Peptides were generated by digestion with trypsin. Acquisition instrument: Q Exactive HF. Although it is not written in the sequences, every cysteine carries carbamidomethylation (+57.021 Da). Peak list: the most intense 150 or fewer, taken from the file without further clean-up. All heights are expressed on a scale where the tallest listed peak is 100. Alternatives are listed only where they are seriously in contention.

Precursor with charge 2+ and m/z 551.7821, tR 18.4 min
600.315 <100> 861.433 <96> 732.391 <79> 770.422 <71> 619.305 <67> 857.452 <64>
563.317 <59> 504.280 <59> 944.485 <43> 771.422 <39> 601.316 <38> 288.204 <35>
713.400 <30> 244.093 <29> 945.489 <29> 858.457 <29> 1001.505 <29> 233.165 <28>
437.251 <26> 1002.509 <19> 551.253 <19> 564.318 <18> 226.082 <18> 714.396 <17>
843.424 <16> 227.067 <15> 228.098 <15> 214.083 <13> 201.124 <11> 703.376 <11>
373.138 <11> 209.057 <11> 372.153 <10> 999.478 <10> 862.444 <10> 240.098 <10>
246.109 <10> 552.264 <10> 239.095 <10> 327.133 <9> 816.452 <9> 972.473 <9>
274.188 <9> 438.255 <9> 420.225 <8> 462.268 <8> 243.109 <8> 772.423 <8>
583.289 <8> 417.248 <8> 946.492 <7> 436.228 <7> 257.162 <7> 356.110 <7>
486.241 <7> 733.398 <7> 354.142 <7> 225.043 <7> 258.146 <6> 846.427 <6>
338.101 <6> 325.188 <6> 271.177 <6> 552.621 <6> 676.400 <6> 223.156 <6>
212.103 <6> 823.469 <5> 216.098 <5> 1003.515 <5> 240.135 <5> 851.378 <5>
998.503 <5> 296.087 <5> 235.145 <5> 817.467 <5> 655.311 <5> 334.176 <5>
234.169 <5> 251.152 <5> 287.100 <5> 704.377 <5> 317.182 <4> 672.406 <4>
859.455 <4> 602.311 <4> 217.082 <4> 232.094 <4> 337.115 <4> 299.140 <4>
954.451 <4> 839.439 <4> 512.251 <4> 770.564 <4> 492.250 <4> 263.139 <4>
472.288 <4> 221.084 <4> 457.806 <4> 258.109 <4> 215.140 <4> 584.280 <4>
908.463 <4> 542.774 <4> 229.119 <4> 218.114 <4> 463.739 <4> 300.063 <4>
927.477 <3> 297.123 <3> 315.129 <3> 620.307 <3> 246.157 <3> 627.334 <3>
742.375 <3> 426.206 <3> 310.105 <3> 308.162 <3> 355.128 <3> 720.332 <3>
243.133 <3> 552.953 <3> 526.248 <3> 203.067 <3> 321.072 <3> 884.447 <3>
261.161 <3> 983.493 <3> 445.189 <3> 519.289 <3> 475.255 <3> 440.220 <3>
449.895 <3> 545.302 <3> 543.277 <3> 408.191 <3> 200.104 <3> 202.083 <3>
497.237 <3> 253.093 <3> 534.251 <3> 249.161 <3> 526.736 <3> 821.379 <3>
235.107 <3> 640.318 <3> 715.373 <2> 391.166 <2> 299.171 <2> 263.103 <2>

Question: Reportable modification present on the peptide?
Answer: The answer is no.

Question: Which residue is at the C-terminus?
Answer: R, that is, arginine.

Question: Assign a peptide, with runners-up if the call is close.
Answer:
* TGSSGIYYVR: almost certain, 99%

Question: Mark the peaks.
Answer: 600.315 y4, 770.422 y6, 857.452 y7, 944.485 y8, 771.422 y6 M+1, 601.316 y4 M+1, 713.400 y5, 945.489 y8 M+1, 858.457 y7 M+1, 1001.505 y9, 437.251 y3, 1002.509 y9 M+1, 714.396 y5 M+1, 228.098 b3-H2O, 214.083 int. GSS-H2O, 372.153 b5-H2O, 246.109 b3, 274.188 y2, 438.255 y3 M+1, 420.225 y3-NH3, 772.423 y6 M+2, 583.289 y4-NH3, 946.492 y8 M+2, 257.162 y2-NH3, 258.146 int. SGI, 1003.515 y9 M+2, 240.135 int. SGI-H2O, 334.176 int. GIY, 859.455 y7 M+2, 232.094 int. GSS, 839.439 y7-H2O, 492.250 y9-H2O²⁺, 542.774 p-H2O²⁺, 218.114 a3, 463.739 y8-H2O²⁺, 315.129 b4-H2O, 426.206 int. YYV, 983.493 y9-H2O, 440.220 int. IYY, 543.277 p-H2O²⁺ M+1, 497.237 int. GIYY

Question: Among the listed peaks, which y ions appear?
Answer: y2, y3, y4, y5, y6, y7, y8 and y9.

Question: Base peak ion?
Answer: The annotation at m/z 600.315 is y4, which stands for the last 4 residues (YYVR), charge 1+.

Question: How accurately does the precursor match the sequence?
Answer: Theoretical m/z = 551.7800, thus error = +3.8 ppm.

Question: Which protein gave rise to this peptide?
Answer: Lipase member H-like (LOC113519513, A0A6J3C5Z0), residues 316 to 325.